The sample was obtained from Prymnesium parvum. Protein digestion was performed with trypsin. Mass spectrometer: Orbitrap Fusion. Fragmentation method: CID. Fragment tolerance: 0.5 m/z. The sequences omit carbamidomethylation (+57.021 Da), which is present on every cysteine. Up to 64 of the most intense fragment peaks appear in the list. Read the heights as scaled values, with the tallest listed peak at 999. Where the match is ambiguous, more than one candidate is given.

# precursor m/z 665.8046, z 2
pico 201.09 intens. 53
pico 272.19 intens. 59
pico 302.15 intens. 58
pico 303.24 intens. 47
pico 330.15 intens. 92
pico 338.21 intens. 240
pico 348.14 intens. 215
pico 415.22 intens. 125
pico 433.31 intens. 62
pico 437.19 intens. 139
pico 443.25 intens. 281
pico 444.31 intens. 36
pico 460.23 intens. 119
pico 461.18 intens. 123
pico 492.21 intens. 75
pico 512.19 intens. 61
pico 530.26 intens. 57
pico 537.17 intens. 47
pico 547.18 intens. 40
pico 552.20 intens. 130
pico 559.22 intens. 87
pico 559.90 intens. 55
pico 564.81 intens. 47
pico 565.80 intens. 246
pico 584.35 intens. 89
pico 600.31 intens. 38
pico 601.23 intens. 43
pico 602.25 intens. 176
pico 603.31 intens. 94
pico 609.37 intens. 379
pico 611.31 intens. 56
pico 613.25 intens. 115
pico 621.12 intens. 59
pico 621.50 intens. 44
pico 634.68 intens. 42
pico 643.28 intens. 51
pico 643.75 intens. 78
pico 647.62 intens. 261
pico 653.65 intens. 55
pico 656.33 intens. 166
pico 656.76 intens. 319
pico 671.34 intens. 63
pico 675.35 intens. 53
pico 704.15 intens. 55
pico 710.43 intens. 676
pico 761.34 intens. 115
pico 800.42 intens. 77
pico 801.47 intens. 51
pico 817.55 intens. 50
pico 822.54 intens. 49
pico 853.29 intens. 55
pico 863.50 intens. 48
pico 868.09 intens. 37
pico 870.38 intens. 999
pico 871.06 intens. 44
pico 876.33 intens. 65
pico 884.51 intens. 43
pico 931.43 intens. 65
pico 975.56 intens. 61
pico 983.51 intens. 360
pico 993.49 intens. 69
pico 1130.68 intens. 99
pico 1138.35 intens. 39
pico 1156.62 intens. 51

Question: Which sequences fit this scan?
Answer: EAFLCTGDVYR [near certain, 99%]

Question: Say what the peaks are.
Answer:
* 201.09 = b2
* 330.15 = b3-H2O
* 338.21 = y2
* 348.14 = b3
* 433.31 = a4
* 437.19 = y3
* 443.25 = b4-H2O
* 444.31 = b4-H2O isotope
* 461.18 = b4
* 492.21 = y8²⁺
* 552.20 = y4
* 565.80 = y9²⁺
* 609.37 = y5
* 621.12 = b5
* 656.76 = prec-H2O²⁺
* 710.43 = y6
* 761.34 = b7-H2O
* 853.29 = y7-NH3
* 870.38 = y7
* 876.33 = b8-H2O
* 975.56 = b9-H2O
* 983.51 = y8
* 993.49 = b9
* 1130.68 = y9
* 1156.62 = b10

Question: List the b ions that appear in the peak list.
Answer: b2, b3, b4, b5, b9 and b10.

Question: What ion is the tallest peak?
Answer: m/z 870.38 represents y7, namely the last 7 residues (CTGDVYR), charge 1+.

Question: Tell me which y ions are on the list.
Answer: y2, y3, y4, y5, y6, y7, y8 and y9.

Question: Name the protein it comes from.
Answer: phenylalanine--tRNA ligase (AB1Y20_018735, A0AB34JSA5), residues 178 to 188.